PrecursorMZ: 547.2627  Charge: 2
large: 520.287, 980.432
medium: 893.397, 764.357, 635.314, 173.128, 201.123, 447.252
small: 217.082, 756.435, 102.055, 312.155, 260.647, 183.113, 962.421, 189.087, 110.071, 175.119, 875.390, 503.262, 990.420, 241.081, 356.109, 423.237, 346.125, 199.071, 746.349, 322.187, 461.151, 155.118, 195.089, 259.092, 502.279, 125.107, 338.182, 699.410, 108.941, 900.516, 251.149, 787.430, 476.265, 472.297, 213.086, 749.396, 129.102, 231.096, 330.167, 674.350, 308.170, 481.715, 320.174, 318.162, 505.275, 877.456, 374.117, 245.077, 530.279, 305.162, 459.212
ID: LSEEDPTFR
Reliability: 99%
Modified residues: none | Formula: C47H72N12O18 | Theoretical neutral mass: 1092.5088 Da | Precursor mass error: +1.9 ppm | Intensity explained: 86% | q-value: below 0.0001 | Observed mass: 1092.511 Da
Peak labels: y4 (520.287); y8 (980.432); y7 (893.397); y6 (764.357); y5 (635.314); a2 (173.128); b2 (201.123); internal SE (217.082); Imm-E (102.055); b3-H2O (312.155); y4++ (260.647); b2-H2O (183.113); y8-H2O (962.421); internal SE-CO (189.087); y1 (175.119); y7-H2O (875.390); y4-NH3 (503.262); internal EE-H2O (241.081); internal EED-H2O (356.109); y3 (423.237); internal SEE (346.125); internal SE-H2O (199.071); y6-H2O (746.349); y2 (322.187); internal SEED (461.151); internal EE (259.092); y4-H2O (502.279); internal DP (213.086); internal EE-CO (231.096); b3 (330.167); y8-H2O++ (481.715); y5++ (318.162); internal EED (374.117); internal ED (245.077); y2-NH3 (305.162); b4 (459.212)

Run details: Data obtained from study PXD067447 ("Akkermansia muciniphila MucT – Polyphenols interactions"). The sample was obtained from Akkermansia muciniphila ATCC BAA-835. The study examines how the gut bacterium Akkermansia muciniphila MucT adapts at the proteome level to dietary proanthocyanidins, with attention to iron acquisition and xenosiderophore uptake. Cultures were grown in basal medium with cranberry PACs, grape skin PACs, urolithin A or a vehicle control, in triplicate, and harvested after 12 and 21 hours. Recorded for this sample: strain: MucT (ATCC BAA-835); material: cells; medium: basal medium; treatment: vehicle control; time: 21 h. The enzyme used for digestion was trypsin. Instrument: Orbitrap Exploris 480 (fragmentation by HCD).